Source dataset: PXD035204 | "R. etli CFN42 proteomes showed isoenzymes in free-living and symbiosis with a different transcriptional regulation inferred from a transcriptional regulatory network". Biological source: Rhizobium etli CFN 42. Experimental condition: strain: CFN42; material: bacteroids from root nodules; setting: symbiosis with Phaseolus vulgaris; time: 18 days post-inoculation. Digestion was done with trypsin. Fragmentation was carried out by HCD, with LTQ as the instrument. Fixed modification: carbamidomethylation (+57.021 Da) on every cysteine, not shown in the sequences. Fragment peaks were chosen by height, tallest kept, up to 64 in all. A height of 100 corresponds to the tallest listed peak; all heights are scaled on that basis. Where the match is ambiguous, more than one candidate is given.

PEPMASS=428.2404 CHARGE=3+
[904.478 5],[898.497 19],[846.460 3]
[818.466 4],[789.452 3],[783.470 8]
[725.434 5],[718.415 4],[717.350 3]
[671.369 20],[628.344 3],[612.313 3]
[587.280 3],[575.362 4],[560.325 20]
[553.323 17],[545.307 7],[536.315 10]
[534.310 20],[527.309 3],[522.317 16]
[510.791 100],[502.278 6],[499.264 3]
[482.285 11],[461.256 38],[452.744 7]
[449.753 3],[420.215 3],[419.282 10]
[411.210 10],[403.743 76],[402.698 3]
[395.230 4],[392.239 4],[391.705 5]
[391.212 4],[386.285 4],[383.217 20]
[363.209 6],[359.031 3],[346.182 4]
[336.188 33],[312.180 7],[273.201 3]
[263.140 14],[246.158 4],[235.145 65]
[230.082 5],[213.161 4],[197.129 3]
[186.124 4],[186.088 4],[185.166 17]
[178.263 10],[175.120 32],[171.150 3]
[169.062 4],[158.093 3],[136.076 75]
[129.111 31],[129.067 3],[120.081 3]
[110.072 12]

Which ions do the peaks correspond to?
175.120 = y1 +R; 522.317 = y4 +PHI; 403.743 = y7^2 +AGR; 461.256 = y8^2 +D; 510.791 = y9^2 +V; 560.325 = y10^2 +V; 263.140 = b2 +YV; 158.093 = y1-NH3; 718.415 = y6-NH3; 789.452 = y7-NH3; 395.230 = y7-NH3^2; 904.478 = y8-NH3; 452.744 = y8-NH3^2; 502.278 = y9-NH3^2; 587.280 = b6-H2O; 235.145 = a2; 129.067 = int. AG; 110.072 = immonium H; 136.076 = immonium Y

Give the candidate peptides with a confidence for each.
YVVDAGRPHIR
Confidence: very high
Also possible: none in contention

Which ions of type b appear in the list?
b2.

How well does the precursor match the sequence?
The mass error is +4.0 ppm, as the calculated m/z is 428.2387.

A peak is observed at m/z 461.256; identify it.
m/z 461.256 is identified as y8^2, representing the last 8 residues (DAGRPHIR), charge 2+.

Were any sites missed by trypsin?
There are none.